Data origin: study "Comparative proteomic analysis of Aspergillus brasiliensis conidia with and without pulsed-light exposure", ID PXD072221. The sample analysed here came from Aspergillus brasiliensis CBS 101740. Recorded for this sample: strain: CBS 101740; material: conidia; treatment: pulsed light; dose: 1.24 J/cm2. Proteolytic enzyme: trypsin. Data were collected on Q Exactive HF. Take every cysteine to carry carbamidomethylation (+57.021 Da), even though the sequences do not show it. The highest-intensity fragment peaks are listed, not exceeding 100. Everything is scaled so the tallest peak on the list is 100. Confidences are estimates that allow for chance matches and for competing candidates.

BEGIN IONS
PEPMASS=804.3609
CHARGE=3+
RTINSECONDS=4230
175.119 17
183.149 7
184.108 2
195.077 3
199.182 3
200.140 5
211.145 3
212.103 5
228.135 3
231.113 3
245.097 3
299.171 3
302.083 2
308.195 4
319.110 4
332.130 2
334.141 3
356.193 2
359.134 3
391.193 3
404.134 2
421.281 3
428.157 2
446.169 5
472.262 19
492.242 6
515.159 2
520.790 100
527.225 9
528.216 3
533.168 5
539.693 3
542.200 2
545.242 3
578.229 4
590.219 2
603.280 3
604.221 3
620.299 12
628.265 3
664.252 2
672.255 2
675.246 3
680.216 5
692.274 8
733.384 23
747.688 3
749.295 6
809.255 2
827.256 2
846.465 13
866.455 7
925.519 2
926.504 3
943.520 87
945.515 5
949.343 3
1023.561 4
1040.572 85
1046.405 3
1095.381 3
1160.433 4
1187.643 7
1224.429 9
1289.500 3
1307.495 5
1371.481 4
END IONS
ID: HM[Oxidation]LGMGAEYSEMDPLLTESGAR
Assignment confidence: low, 40%
Alternative assignments: HMLGM[Oxidation]GAEYSEMDLPLTESGAR - very low, 5%; HM[Oxidation]LGMGAEYSEMDLPLTESGAR - very low, 5%
Measured neutral mass: 2410.061 Da
Identified fragments for the leading candidate: 175.119 is y1, 472.262 is y9++, 620.299 is y6, 733.384 is y7, 846.465 is y8, 943.520 is y9